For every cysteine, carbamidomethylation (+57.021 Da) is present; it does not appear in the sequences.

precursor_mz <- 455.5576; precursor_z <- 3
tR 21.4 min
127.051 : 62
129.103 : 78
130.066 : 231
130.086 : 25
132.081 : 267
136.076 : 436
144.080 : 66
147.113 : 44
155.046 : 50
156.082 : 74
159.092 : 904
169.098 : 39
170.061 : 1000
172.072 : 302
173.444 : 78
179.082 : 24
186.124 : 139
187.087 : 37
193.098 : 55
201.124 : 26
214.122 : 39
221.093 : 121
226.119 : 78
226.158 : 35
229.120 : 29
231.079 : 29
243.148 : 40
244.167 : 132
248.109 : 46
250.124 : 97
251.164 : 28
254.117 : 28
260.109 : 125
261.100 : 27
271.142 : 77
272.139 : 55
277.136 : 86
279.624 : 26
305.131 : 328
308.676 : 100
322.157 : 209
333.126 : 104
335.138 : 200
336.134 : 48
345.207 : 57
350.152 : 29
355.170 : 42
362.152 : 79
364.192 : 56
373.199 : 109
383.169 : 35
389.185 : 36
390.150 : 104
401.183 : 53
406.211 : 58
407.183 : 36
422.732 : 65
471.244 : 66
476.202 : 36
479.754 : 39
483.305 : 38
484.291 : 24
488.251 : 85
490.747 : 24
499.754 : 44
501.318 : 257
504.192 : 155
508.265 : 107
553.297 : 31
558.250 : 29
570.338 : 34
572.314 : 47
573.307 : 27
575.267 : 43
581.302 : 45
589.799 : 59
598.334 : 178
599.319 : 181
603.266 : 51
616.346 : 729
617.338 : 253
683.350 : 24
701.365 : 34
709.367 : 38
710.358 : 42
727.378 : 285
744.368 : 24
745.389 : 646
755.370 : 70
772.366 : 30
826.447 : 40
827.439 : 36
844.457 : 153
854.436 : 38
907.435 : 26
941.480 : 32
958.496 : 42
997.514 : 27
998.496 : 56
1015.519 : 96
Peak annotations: {"147.113": "y1 +K", "244.167": "y2 +P", "501.318": "y4 +RT", "251.164": "y4++", "616.346": "y5 +N[Deamidated]", "308.676": "y5++", "745.389": "y6 +E", "373.199": "y6++", "844.457": "y7 +V", "422.732": "y7++", "958.496": "y8 +N", "479.754": "y8++", "1015.519": "y9 +G", "508.265": "y9++", "589.799": "y10++ +Y", "350.152": "b2 +WY", "129.103": "y1-H2O", "130.086": "y1-NH3", "226.158": "y2-H2O", "483.305": "y4-H2O", "484.291": "y4-NH3", "598.334": "y5-H2O", "599.319": "y5-NH3", "727.378": "y6-H2O", "364.192": "y6-H2O++", "826.447": "y7-H2O", "827.439": "y7-NH3", "941.480": "y8-NH3", "471.244": "y8-NH3++", "997.514": "y9-H2O", "998.496": "y9-NH3", "499.754": "y9-NH3++", "504.192": "b4-NH3", "603.266": "b5-NH3", "322.157": "a2", "172.072": "internal GN", "186.124": "internal NV-CO", "193.098": "internal YG-CO", "201.124": "internal VE-CO", "214.122": "internal NV", "221.093": "internal YG", "229.120": "internal VE", "271.142": "internal GNV", "272.139": "internal N[Deamidated]R", "335.138": "internal YGN", "383.169": "internal EN[Deamidated]R-H2O", "401.183": "internal EN[Deamidated]R", "136.076": "imm(Y)", "159.092": "imm(W)"}
Suggested sequence: WYGNVEN[Deamidated]RTPK (prob. 0.99)
PTMs: deamidation on N7 | Elemental formula: C61H89N17O19 | Monoisotopic mass: 1363.6521 Da | Explained intensity: 61% | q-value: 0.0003 | Species: Fusobacterium nucleatum | Measured neutral mass: 1363.651 Da

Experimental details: Material from Fusobacterium nucleatum subsp. nucleatum ATCC 23726 was analysed. The sample: strain: ATCC 23726. Digestion of the proteins employed trypsin. Note that the data were acquired on Orbitrap Fusion with HCD fragmentation.